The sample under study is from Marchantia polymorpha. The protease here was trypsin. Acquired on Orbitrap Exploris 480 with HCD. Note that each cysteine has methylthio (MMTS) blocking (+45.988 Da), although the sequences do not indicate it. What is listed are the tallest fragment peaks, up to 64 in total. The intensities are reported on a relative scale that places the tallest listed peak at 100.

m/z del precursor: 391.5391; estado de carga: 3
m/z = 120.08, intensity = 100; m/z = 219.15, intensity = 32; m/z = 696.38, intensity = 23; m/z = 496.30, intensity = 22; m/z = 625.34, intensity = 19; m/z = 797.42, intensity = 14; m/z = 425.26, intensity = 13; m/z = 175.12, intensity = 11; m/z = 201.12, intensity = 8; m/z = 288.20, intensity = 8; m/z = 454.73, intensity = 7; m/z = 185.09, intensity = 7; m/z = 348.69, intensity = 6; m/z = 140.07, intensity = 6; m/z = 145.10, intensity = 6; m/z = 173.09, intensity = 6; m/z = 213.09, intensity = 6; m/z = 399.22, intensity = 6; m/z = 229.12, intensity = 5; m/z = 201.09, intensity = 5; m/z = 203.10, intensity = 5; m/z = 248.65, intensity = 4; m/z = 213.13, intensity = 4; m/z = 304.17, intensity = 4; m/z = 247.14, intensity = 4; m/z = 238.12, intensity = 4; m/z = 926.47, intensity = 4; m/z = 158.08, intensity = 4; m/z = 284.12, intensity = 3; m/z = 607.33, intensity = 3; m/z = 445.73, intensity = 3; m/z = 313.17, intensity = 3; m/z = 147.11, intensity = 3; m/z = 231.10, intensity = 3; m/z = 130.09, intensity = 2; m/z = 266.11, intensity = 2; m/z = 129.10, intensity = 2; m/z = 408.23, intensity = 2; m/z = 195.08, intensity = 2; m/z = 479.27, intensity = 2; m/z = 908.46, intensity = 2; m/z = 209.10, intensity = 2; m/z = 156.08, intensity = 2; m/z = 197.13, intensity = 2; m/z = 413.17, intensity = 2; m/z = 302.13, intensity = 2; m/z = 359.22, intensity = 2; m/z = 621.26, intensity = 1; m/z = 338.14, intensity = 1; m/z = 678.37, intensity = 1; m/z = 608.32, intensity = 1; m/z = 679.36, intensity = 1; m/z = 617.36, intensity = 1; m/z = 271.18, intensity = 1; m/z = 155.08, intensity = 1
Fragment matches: 175.12: y1 +R, 288.20: y2 +I, 425.26: y3 +H, 213.13: y3²⁺, 496.30: y4 +A, 248.65: y4²⁺, 625.34: y5 +E, 313.17: y5²⁺, 696.38: y6 +A, 348.69: y6²⁺, 797.42: y7 +T, 399.22: y7²⁺, 926.47: y8 +E, 247.14: b2 +FV, 271.18: y2-NH3, 408.23: y3-NH3, 479.27: y4-NH3, 607.33: y5-H2O, 304.17: y5-H2O²⁺, 678.37: y6-H2O, 679.36: y6-NH3, 908.46: y8-H2O, 454.73: y8-H2O²⁺, 219.15: a2, 145.10: internal TA-CO, 155.08: internal TA-H2O, 173.09: internal TA, 201.09: internal AE, 201.12: internal VE-CO, 203.10: internal ET-CO, 209.10: internal AH, 213.09: internal ET-H2O, 229.12: internal VE, 231.10: internal ET, 284.12: internal ETA-H2O, 302.13: internal ETA, 338.14: internal EAH, 120.08: Imm-F
Match: FVETAEAHIR
Match probability: 99%
PTMs: none | Calculated mass: 1171.5986 Da | Precursor error: -2.6 ppm | Matched intensity: 89% | Backbone bonds with an ion: 8 of 9 | Residues whose order the peaks leave open: F1-V2